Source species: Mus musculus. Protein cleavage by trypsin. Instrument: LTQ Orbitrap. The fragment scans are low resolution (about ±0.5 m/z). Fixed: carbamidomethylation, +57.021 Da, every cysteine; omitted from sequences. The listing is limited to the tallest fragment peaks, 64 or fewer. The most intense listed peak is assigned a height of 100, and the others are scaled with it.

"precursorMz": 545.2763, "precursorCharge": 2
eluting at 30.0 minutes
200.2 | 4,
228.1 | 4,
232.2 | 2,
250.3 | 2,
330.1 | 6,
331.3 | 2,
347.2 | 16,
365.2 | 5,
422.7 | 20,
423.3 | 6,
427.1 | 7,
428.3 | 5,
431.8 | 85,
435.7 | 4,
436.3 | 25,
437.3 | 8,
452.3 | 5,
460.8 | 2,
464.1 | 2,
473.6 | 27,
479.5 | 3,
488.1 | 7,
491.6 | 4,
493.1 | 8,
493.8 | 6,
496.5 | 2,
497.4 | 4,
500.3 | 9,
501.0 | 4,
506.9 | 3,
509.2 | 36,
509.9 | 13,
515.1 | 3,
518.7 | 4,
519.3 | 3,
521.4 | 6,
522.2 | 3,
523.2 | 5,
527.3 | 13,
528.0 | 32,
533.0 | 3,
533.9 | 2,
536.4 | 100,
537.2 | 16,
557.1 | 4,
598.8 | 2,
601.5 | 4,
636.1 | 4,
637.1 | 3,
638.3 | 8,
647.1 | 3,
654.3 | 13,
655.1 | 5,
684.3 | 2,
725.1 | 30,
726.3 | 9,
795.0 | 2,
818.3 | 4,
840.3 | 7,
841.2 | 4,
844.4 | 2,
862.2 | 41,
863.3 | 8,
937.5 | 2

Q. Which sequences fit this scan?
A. NIHSSDWPK[Label:13C(6)], 0.99

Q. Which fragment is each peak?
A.
y2: 250.3
y3: 436.3
y5: 638.3
y6: 725.1
y7: 862.2
y7++: 431.8
b2: 228.1
b3: 365.2
b4: 452.3
b6: 654.3
b7: 840.3
b8: 937.5
y7-H2O: 844.4
y7-H2O++: 422.7
b3-H2O: 347.2
a2: 200.2
prec-H2O++: 536.4
y3 isotope: 437.3
b6 isotope: 655.1
y6 isotope: 726.3
b7 isotope: 841.2
y7 isotope: 863.3

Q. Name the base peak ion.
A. Ion: prec-H2O++. m/z: 536.4. Corresponds to the whole peptide after loss of water.